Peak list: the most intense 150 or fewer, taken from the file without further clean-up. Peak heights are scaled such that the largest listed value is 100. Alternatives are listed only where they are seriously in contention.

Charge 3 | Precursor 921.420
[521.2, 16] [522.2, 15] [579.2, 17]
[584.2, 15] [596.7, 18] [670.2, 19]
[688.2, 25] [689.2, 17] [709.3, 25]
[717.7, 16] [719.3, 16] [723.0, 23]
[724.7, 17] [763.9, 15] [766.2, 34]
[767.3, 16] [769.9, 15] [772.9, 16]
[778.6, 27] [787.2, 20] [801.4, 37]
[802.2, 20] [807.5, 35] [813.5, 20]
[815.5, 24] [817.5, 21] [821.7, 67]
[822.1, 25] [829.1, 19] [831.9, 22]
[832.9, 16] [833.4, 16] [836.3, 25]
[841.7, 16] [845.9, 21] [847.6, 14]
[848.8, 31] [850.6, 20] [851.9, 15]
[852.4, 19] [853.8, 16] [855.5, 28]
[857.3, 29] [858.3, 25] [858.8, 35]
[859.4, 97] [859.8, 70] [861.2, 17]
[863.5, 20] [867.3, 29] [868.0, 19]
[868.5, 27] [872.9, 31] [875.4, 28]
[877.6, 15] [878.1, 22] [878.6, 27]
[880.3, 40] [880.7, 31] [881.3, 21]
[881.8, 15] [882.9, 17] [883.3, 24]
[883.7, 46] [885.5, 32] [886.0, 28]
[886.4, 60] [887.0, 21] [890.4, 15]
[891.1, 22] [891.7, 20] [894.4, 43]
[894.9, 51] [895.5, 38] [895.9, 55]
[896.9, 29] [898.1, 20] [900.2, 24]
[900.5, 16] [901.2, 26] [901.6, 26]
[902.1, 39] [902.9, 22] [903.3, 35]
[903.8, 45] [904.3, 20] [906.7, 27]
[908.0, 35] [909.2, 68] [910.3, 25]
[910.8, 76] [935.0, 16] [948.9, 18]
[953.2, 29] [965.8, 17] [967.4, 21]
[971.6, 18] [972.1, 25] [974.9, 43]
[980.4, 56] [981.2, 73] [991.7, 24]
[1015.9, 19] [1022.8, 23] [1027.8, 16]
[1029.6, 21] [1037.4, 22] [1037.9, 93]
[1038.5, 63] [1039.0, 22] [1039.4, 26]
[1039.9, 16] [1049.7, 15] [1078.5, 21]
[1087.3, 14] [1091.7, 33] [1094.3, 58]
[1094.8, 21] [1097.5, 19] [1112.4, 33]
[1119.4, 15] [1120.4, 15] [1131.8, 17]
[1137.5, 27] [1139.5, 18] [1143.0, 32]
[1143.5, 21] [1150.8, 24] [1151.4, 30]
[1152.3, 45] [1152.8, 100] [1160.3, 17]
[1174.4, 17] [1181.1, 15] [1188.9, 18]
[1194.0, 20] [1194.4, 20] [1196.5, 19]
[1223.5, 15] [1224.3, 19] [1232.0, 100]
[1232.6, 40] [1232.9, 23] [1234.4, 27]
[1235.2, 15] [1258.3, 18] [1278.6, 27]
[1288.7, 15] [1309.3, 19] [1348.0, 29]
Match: no confident match

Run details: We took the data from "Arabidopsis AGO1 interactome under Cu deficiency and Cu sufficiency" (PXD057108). The biological source of the sample is Arabidopsis thaliana. Proteolysis: trypsin. Instrument: Orbitrap Fusion, CID. Fragments were measured at unit resolution, so match them within 0.5 m/z.